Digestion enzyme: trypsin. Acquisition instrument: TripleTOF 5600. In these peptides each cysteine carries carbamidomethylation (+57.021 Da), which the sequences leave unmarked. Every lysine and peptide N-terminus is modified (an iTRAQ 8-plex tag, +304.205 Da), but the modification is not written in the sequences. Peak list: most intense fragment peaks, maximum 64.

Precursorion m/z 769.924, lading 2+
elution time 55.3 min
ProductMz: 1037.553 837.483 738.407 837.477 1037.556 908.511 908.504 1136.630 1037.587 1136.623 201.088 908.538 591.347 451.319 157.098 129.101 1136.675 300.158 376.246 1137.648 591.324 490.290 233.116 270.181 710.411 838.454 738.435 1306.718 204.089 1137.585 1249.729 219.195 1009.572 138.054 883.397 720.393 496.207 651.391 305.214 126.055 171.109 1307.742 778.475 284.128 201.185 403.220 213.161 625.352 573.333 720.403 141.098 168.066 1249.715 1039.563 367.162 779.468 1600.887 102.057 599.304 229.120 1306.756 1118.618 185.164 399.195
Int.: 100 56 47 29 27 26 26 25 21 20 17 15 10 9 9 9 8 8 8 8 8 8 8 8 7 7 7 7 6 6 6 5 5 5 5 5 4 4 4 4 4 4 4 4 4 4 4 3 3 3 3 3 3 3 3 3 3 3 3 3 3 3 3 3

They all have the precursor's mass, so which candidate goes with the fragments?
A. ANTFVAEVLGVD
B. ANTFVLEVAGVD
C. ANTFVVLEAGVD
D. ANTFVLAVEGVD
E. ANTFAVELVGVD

Answer: A, ANTFVAEVLGVD.

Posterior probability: 99%
Peak labels: 233.116 (y2), 270.181 (int VLG), 300.158 (int VAE), 305.214 (whole tag), 376.246 (b1), 403.220 (y4), 490.290 (b2), 573.333 (b3-H2O), 591.347 (b3), 710.411 (a4), 720.403 (b4-H2O), 738.407 (b4), 837.477 (b5), 908.511 (b6), 1037.556 (b7), 1118.618 (b8-H2O), 1136.623 (b8), 1249.715 (b9), 1306.718 (b10)